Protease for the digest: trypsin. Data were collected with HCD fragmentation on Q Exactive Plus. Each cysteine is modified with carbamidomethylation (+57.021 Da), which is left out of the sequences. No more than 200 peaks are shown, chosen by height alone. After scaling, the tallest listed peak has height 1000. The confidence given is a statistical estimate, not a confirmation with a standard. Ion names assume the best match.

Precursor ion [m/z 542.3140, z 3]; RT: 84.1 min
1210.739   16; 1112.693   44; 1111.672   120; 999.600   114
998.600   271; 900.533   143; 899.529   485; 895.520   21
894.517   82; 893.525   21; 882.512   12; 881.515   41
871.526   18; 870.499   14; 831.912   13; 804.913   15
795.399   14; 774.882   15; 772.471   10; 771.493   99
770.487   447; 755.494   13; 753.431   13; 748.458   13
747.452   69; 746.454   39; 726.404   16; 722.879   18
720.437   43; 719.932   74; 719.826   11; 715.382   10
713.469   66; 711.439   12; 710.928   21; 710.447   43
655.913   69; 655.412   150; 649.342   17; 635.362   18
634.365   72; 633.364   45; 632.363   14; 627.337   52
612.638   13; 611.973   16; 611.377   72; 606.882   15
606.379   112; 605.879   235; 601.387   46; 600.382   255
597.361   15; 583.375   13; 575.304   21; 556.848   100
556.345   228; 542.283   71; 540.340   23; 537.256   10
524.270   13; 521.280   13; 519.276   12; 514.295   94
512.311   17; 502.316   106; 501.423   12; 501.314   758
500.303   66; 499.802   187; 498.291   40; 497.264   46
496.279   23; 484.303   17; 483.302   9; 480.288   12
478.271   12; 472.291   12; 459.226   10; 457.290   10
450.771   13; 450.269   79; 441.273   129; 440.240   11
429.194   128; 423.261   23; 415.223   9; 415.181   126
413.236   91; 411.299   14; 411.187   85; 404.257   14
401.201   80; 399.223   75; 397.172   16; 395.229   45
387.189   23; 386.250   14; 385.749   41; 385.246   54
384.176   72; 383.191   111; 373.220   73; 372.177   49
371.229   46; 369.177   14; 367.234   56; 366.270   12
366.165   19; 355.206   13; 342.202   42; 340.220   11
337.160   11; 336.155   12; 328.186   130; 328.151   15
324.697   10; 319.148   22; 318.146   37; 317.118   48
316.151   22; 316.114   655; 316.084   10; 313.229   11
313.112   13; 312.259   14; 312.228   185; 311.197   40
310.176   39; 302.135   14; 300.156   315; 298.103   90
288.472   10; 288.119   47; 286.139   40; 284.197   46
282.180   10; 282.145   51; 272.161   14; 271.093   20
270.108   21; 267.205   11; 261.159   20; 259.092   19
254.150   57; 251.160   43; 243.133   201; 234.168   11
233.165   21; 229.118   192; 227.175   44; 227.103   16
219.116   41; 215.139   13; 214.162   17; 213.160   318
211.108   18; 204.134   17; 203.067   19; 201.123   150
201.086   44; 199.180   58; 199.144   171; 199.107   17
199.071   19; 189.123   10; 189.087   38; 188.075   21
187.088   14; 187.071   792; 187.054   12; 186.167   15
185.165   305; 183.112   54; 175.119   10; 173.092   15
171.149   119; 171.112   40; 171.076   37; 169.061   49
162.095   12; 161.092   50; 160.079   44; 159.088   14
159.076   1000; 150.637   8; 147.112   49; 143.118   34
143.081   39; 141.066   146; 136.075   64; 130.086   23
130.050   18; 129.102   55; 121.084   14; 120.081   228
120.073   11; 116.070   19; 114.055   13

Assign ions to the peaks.
147.112 = y1; 404.257 = y3; 501.314 = y4; 251.160 = y4++; 600.382 = y5; 713.469 = y6; 770.487 = y7; 899.529 = y8; 450.269 = y8++; 998.600 = y9; 499.802 = y9++; 1111.672 = y10; 556.345 = y10++; 605.879 = y11++; 655.412 = y12++; 719.932 = y13++; 480.288 = y13+++; 187.071 = b2; 316.114 = b3; 415.181 = b4; 627.337 = b6; 726.404 = b7; 129.102 = y1-H2O; 130.086 = y1-NH3; 386.250 = y3-H2O; 483.302 = y4-H2O; 881.515 = y8-H2O; 597.361 = y11-NH3++; 710.928 = y13-H2O++; 746.454 = y14-H2O++; 169.061 = b2-H2O; 298.103 = b3-H2O; 397.172 = b4-H2O; 159.076 = a2; 288.119 = a3; 387.189 = a4; 143.118 = int. GL-CO; 171.112 = int. GL; 171.149 = int. VV-CO; 173.092 = int. AE-CO; 185.165 = int. VL-CO; 199.107 = int. PT; 199.144 = int. VV; 201.086 = int. AE; 201.123 = int. EV-CO; 211.108 = int. EV-H2O; 213.160 = int. VL; 229.118 = int. EV; 282.145 = int. AEV-H2O; 286.139 = int. VEG; 300.156 = int. AEV; 310.176 = int. EVV-H2O; 312.228 = int. VVL; 328.186 = int. EVV; 342.202 = int. LVE; 355.206 = int. PTR; 367.234 = int. GLVP; 399.223 = int. AEVV; 411.299 = int. VVLV; 441.273 = int. EVVL; 160.079 = a2 M+1; 186.167 = int. VL-CO M+1; 188.075 = b2 M+1; 214.162 = int. VL M+1; 313.229 = int. VVL M+1; 317.118 = b3 M+1; 450.771 = y8++ M+1; 500.303 = y9++ M+1; 502.316 = y4 M+1; 556.848 = y10++ M+1; 601.387 = y5 M+1; 606.379 = y11++ M+1; 606.882 = y11++ M+2; 655.913 = y12++ M+1; 720.437 = y13++ M+1; 771.493 = y7 M+1; 882.512 = y8-H2O M+1; 900.533 = y8 M+1; 999.600 = y9 M+1

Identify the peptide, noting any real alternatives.
DAEVVLVEGLVPTRK, almost certain, 99%